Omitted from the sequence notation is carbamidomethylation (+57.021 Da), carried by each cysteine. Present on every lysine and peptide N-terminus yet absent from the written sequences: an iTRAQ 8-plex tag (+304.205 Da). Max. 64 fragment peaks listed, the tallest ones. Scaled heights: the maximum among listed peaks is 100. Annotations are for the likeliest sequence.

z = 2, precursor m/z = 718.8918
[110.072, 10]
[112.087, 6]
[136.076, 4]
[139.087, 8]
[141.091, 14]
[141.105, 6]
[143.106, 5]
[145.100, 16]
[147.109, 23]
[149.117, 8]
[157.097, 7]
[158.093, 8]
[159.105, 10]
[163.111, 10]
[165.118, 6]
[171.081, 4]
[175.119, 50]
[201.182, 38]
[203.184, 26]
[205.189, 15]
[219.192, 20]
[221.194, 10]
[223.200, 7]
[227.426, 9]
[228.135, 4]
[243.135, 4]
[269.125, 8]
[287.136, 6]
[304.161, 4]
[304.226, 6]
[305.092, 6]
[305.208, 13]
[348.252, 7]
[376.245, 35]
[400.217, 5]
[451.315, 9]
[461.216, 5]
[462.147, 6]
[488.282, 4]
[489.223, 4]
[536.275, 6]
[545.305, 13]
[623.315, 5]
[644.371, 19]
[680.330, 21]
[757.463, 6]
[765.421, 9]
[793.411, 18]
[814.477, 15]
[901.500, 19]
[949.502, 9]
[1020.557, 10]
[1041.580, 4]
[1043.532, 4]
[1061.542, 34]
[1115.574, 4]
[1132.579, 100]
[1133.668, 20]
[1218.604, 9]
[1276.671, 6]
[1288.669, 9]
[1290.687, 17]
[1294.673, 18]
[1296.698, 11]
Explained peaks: y(1)+ +R 175.119; y(2)+ +E 304.161; y(4)+ +AL 488.282; y(5)+ +G 545.305; y(6)+ +V 644.371; y(7)+ +I 757.463; y(8)+ +G 814.477; y(9)+ +S 901.500; y(10)+ +C 1061.542; b(1)+ +A 376.245; b(2)+ +C 536.275; b(3)+ +S 623.315; b(4)+ +G 680.330; b(5)+ +I 793.411; b(7)+ +VG 949.502; b(8)+ +A 1020.557; y(1)-NH3+ 158.093; y(2)-NH3+ 287.136; y(3)-NH3+ 400.217; y(10)-H2O+ 1043.532; a(1)+ 348.252; a(5)+ 765.421; internal VGA 228.135; internal CSG 305.092; imm(R-NH3) 112.087
Suggested sequence: ACSGIVGALER, 99%
Modifications: only the fixed ones
Molecular formula: C53[13C]7H105N18[15N]O19S
Monoisotopic mass: 1435.7760 Da
Intensity explained: 39%
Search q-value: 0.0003
Precursor neutral mass: 1435.769 Da
Stretches of unproven order: none

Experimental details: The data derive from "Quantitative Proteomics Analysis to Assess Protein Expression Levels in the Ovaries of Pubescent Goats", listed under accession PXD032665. The sample was taken from Capra hircus. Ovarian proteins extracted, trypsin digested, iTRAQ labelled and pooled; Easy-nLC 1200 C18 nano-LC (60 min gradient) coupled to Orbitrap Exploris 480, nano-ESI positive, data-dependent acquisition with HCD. The sample: strain: Anhui white goat; material: ovary; itraq mix: prepubertal and pubertal ovaries. The protease here was trypsin.